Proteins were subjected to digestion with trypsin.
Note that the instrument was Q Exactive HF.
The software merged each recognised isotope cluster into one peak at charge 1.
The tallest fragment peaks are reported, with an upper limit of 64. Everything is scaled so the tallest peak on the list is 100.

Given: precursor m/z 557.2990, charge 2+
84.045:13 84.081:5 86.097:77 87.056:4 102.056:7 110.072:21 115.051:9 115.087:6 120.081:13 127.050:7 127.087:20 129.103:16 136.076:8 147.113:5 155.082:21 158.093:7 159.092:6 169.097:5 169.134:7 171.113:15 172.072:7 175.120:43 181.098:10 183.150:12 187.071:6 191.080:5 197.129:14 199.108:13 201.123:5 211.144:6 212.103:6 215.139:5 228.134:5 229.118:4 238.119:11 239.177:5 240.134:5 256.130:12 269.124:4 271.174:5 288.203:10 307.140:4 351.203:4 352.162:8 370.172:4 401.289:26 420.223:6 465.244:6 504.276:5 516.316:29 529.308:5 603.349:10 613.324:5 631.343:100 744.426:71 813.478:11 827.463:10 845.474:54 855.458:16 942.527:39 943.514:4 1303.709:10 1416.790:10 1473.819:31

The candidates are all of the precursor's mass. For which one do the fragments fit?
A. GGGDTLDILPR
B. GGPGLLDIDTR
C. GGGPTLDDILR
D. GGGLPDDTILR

Chosen: C (GGGPTLDDILR).

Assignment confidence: almost certain, 99%
Annotated peaks:
* 86.10 = Imm-L/I
* 87.06 = a2
* 115.05 = b2
* 127.09 = int. GP-CO
* 155.08 = int. GP
* 158.09 = y1-NH3
* 171.11 = int. PT-CO
* 172.07 = b3
* 175.12 = y1
* 181.10 = int. PT-H2O
* 197.13 = int. TL-H2O
* 199.11 = int. PT
* 201.12 = int. LD-CO
* 212.10 = int. GGP
* 215.14 = int. TL
* 229.12 = int. LD
* 238.12 = int. GPT-H2O
* 256.13 = int. GPT
* 269.12 = b4
* 271.17 = y2-NH3
* 288.20 = y2
* 352.16 = b5-H2O
* 370.17 = b5
* 401.29 = y3
* 465.24 = b6-H2O
* 516.32 = y4
* 631.34 = y5
* 744.43 = y6
* 827.46 = y7-H2O
* 845.47 = y7
* 942.53 = y8